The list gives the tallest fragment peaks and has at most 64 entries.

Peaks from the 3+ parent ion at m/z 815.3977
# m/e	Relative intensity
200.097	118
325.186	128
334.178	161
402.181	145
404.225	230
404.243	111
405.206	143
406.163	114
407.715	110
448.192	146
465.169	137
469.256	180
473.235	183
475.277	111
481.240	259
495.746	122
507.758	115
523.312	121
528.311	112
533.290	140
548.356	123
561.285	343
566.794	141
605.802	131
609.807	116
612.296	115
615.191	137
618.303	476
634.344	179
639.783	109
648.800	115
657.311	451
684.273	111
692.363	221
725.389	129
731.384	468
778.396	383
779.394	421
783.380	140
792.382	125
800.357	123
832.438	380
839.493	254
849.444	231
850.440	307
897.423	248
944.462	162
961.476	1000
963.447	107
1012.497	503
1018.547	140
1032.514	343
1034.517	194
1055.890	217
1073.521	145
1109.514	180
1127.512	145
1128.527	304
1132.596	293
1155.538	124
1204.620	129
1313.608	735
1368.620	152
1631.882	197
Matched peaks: {"y3 +EKK": 404.24, "y4 +E": 533.29, "y5 +T": 634.34, "y7 +SG": 778.40, "y8 +A": 849.44, "y9 +Y": 1012.50, "y10 +D": 1127.51, "y11 +W": 1313.61, "y11 2+": 657.31, "b3 +HYF": 448.19, "b4 +I": 561.29, "b5 +G": 618.30, "b6 +I": 731.38, "b7 +T": 832.44, "b8 +E": 961.48, "b8 2+": 481.24, "b9 +A": 1032.51, "y10-H2O": 1109.51, "y11-NH3 2+": 648.80, "b7-H2O 2+": 407.72, "b9-H2O 2+": 507.76}
Suggested sequence: HYFIGITEAVWDYASGTEEKK
Chance of being right: 0.99
Modifications: none | Elemental formula: C113H162N26O35 | Explained intensity: 49% | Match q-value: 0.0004 | Species: Mus musculus | Residues whose order the peaks leave open: H1-F3, S15-G16, E19-K21

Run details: This one is from Mus musculus. Sample conditions: material: sperm from caudal epididymis; time: 8 weeks old; multiplexed genotypes: Tmem232 knockout and wild type. Cleaved with trypsin. Acquisition was done on timsTOF Pro. Fragments with a clear isotope pattern were recalculated as singly charged ions.